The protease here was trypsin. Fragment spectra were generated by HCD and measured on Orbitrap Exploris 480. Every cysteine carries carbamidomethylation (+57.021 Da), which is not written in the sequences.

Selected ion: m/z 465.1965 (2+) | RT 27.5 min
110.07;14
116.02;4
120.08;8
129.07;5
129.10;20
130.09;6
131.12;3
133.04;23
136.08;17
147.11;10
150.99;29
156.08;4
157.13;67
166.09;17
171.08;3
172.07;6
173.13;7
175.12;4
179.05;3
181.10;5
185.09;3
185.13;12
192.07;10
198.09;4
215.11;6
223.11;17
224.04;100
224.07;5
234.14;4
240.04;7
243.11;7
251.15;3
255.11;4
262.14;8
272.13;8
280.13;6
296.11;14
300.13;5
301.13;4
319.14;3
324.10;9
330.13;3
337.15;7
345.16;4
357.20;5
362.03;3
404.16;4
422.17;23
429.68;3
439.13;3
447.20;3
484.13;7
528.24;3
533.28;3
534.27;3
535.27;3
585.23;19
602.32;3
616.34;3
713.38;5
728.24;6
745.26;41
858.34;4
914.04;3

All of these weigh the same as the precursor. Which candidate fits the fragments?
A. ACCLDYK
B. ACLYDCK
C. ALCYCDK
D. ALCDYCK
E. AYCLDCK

ALCYCDK, option C.

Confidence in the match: high, 99%
Ions assigned: y(1)-H2O (129.10) | y(1)-NH3 (130.09) | imm(C(cam)) (133.04) | imm(Y) (136.08) | y(1) (147.11) | a(2) (157.13) | b(2) (185.13) | y(2) (262.14) | b(3) (345.16) | y(3)-H2O (404.16) | y(3) (422.17) | y(6)++ (429.68) | YCD internal (439.13) | CYC internal (484.13) | y(4) (585.23) | y(5)-NH3 (728.24) | y(5) (745.26) | y(6) (858.34)